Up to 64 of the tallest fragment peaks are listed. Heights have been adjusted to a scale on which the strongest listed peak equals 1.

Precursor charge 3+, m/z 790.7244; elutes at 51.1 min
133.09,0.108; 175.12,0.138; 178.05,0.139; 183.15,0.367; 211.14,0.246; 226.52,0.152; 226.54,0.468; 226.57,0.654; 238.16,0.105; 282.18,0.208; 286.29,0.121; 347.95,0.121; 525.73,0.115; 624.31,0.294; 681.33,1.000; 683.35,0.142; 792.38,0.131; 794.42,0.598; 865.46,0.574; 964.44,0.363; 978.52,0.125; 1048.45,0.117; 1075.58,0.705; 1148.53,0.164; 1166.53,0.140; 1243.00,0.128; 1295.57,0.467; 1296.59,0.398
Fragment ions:
- 175.12: y1
- 183.15: internal PL-CO
- 211.14: internal PL
- 282.18: internal PLA
- 624.31: y6
- 681.33: y7
- 792.38: b6
- 794.42: y8
- 865.46: y9
- 964.44: b8
- 978.52: y10
- 1048.45: b9-NH3
- 1075.58: y11
- 1148.53: b10-H2O
- 1166.53: b10
- 1295.57: b11
Potential peptides:
1. IYREETGDTTEPLAIGGGTYAR | 0.90
Mods: none | Formula: C102H160N28O37 | Calculated mass: 2369.1499 Da | Share of listed intensity explained: 68% | Bonds covered: 10 of 21 | Source protein: Succinyl-diaminopimelate desuccinylase (SAMN02745226_01024, A0A1M7SL52) | Taxon: Fervidobacterium gondwanense | Neutral mass: 2369.151 Da

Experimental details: The sample is from Fervidobacterium gondwanense DSM 13020. The sample: strain: DSM 13020; genome: CP126501. Digested with trypsin. The experiment used Orbitrap Exploris 480 as its mass spectrometer.